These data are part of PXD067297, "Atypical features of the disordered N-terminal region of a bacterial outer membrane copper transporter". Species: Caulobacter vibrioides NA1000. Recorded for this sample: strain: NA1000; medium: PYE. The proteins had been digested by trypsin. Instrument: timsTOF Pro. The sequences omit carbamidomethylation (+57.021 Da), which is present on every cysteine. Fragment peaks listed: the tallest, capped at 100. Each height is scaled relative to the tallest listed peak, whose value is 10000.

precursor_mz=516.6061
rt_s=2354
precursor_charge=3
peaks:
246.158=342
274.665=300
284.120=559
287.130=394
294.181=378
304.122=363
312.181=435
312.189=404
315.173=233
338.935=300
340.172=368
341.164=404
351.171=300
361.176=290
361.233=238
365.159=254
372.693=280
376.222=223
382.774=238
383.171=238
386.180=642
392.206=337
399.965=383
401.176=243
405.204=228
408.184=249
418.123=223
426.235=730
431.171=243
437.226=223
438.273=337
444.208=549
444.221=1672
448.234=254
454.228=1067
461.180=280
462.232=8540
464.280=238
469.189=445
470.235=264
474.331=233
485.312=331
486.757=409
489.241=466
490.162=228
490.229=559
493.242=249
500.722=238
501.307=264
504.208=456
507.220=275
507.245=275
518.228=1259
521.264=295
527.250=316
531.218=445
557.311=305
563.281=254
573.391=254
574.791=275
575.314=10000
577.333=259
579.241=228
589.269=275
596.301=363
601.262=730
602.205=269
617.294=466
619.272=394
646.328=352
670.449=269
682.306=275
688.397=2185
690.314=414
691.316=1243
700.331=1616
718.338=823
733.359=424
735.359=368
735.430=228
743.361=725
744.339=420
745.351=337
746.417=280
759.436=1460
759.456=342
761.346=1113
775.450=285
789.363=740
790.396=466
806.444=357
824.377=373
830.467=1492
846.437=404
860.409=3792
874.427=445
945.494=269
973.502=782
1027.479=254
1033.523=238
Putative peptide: VPADAYTAAILGTER
Estimated probability: 0.99
Next best: nothing close
Modifications: none | Theoretical neutral mass: 1546.7991 Da | Mass error: -1.7 ppm | Share of listed intensity explained: 55% | Bonds covered: 8 of 14 | Protein match: PDZ domain family protein (CCNA_00150, A0A0H3C2W3) | Position in protein: 39-53 | Organism: Caulobacter vibrioides | Precursor neutral mass: 1546.796 Da
Fragment matches: 287.130 -> y2-NH3; 405.204 -> y3; 426.235 -> a5; 444.221 -> y4-H2O; 454.228 -> b5; 462.232 -> y4; 557.311 -> y5-H2O; 574.791 -> y11-NH3^2; 575.314 -> y5; 617.294 -> b6; 619.272 -> internal PADAYT; 688.397 -> y6; 700.331 -> b7-H2O; 718.338 -> b7; 759.436 -> y7; 789.363 -> b8; 830.467 -> y8; 860.409 -> b9; 973.502 -> b10